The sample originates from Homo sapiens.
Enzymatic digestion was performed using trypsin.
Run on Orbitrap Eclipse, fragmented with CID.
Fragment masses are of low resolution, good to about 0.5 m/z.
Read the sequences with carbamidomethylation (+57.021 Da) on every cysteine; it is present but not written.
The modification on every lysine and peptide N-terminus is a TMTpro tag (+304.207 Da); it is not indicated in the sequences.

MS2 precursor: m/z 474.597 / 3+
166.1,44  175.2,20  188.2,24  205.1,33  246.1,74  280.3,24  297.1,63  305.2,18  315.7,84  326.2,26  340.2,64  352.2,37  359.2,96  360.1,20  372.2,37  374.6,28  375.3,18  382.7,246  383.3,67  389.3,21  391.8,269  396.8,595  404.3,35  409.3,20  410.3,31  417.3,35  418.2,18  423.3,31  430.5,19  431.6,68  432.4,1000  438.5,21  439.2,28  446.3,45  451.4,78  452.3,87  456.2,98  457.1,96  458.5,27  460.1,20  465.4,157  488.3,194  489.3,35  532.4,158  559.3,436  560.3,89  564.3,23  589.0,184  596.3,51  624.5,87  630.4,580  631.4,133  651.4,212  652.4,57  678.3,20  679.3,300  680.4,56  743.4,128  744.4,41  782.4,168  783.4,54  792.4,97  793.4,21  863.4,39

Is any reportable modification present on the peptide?
Nope.

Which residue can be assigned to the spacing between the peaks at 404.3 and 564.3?
A residue mass of 160.0, that of cysteine (C) with carbamidomethylation, matches the observed gap of 160.0.

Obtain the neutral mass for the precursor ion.
1420.769 Da, i.e. (m/z − 1.00728) × 3.

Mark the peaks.
175.2  y1 +R
246.1  y2 +A
359.2  y3 +L
488.3  y4 +E
559.3  y5 +A
280.3  y5++
630.4  y6 +A
315.7  y6++
743.4  y7 +I
372.2  y7++
404.3  b1 +V
564.3  b2 +C
679.3  b3 +D
792.4  b4 +I
396.8  b4++
863.4  b5 +A
432.4  b5++
532.4  b7++ +AE
589.0  b8++ +L
624.5  b9++ +A
423.3  b5-H2O++
651.4  a3
360.1  y3 isotope
489.3  y4 isotope
560.3  y5 isotope
631.4  y6 isotope
680.4  b3 isotope
744.4  y7 isotope
793.4  b4 isotope

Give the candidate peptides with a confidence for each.
- VCDIAAELAR - 0.99

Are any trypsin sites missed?
Zero.

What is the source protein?
Importin-5 (IPO5, O00410), residues 109 to 118.

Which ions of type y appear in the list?
y1, y2, y3, y4, y5, y6 and y7.

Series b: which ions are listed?
b1, b2, b3, b4, b5, b7, b8 and b9.